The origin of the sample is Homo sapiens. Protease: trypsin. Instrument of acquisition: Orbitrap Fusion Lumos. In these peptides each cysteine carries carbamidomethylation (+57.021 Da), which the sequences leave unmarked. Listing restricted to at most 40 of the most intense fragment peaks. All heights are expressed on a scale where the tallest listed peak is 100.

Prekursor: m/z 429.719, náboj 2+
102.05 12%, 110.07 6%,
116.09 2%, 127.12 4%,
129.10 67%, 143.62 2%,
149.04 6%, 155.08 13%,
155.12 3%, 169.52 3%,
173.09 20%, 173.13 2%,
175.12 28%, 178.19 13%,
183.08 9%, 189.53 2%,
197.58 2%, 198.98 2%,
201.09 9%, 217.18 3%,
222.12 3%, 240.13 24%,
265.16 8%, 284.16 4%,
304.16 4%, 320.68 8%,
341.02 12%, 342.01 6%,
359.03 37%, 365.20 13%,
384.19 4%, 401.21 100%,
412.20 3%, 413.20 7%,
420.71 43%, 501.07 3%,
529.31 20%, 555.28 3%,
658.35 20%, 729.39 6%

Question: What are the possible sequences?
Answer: EAEKPER (0.99)

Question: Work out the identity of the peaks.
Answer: a(1)+ 102.05, a(2)+ 173.09, y(1)+ 175.12, b(2)-H2O+ 183.08, b(2)+ 201.09, y(4)++ 265.16, y(2)+ 304.16, y(5)-H2O++ 320.68, y(6)++ 365.20, y(3)-NH3+ 384.19, y(3)+ 401.21, precursor-H2O++ 420.71, y(4)+ 529.31, b(5)+ 555.28, y(5)+ 658.35, y(6)+ 729.39